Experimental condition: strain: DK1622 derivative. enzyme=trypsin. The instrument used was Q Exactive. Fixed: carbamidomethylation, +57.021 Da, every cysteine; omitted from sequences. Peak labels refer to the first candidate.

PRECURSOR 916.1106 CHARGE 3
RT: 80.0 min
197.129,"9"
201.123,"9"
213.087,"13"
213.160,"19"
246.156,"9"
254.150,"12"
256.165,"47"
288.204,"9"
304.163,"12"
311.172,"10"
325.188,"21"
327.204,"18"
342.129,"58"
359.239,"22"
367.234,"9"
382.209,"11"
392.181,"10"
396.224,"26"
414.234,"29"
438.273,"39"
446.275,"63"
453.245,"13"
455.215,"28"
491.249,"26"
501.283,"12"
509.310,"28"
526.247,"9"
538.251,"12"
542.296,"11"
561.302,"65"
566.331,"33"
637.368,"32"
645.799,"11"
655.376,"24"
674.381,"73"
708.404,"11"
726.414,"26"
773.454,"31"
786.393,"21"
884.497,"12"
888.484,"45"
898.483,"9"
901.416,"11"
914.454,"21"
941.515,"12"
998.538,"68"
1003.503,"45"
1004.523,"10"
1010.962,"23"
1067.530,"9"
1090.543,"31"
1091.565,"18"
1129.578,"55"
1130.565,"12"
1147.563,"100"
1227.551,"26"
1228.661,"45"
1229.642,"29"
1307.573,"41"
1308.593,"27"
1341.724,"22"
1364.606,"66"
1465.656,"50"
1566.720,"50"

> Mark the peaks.
int SI = 201.123, int PD = 213.087, int VI = 213.160, b3 = 256.165, y2 = 288.204, b4 = 327.204, int PDE = 342.129, y3 = 359.239, b5-H2O = 396.224, b5 = 414.234, y4 = 446.275, int PDEI = 455.215, b6-H2O = 509.310, y5 = 561.302, b7-H2O = 566.331, b8-H2O = 637.368, b8 = 655.376, y6 = 674.381, b9-H2O = 708.404, b9 = 726.414, y7 = 773.454, y8 = 888.484, y9 = 1003.503, y19 2+ = 1010.962, b12 = 1067.530, y10 = 1090.543, y11 = 1147.563, y12 = 1307.573, y13 = 1364.606, y14 = 1465.656, y15 = 1566.720

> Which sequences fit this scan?
ALAASIGAAPDEITTGCGSDDVIDSALR (confidence 99%)

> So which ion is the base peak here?
The ion at m/z 1147.563 is y11, corresponding to the last 11 residues (GSDDVIDSALR), charge 1+.

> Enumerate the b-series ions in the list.
b3, b4, b5, b8, b9 and b12.